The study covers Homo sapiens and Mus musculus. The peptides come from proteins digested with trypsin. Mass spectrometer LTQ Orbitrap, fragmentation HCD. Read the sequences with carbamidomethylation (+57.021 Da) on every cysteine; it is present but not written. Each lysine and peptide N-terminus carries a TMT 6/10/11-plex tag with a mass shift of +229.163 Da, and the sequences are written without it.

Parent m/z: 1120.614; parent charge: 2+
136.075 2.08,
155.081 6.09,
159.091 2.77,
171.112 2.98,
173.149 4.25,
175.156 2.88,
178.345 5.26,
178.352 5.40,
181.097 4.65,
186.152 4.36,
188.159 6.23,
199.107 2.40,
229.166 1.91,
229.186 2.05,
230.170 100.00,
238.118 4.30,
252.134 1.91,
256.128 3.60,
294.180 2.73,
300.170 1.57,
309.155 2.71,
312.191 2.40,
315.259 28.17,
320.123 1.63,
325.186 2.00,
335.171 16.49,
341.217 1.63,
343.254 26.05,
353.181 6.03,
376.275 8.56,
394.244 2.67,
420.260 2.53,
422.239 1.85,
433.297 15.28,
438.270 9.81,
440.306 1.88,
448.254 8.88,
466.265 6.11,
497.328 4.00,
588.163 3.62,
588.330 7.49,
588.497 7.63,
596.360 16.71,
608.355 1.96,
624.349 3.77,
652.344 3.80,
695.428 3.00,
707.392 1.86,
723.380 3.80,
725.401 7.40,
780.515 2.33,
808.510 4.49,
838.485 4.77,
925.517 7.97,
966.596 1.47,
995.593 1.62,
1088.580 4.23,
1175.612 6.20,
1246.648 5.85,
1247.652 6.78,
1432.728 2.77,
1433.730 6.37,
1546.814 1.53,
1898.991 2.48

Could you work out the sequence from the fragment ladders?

The precursor m/z of 1120.614 at charge 2+ translates to a neutral mass of 2239.213 Da.

y ions read from the C-terminal end; the starting point is water plus a proton (19.018):
y1 376.275: +357.257 = K(+229.16)
y2 433.297: +57.022 = G
y3 596.360: +163.063 = Y
y4 725.401: +129.041 = E
y5 838.485: +113.084 = L/I
y6 925.517: +87.032 = S
y7 1088.580: +163.063 = Y
y8 1175.612: +87.032 = S
y9 1246.648: +71.036 = A
y10 1432.728: +186.080 = W
Gap between the last y ion and the whole peptide (MH+): 807.49 = an unread stretch

b series, N-terminal end first, starting from the mass of a proton (1.007):
b1 343.254: +342.247 = L/I with the terminal +229.16
b2 440.306: +97.052 = P
b3 497.328: +57.022 = G
b5 695.428: +198.100 = a gap that could be P + T
b6 808.510: +113.082 = L/I

These singly charged ions give only part of the sequence: LPG[gap 198.100]LWASYSLEYGK. L = Leu or Ile.

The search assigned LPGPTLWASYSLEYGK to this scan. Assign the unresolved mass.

PT weighs 198.100, for the gap of 198.100.
Total: 2239.229 Da calculated, 2239.213 Da from the precursor.

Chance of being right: 99%
Identified fragments: imm. Y (136.075), imm. W (159.091), cleaved tag (230.170), int. GPT-H2O (238.118), int. PGP (252.134), int. GPT (256.128), int. PTL-H2O (294.180), int. PTL (312.191), a1 (315.259), b1 (343.254), int. PGPT (353.181), y1 (376.275), y2 (433.297), b2 (440.306), int. PGPTL (466.265), b3 (497.328), y3 (596.360), int. PGPTLW (652.344), b5 (695.428), y4-H2O (707.392), y4 (725.401), a6 (780.515), b6 (808.510), y5 (838.485), y6 (925.517), y7 (1088.580), y8 (1175.612), y9 (1246.648), y9 isotope (1247.652), y10 (1432.728)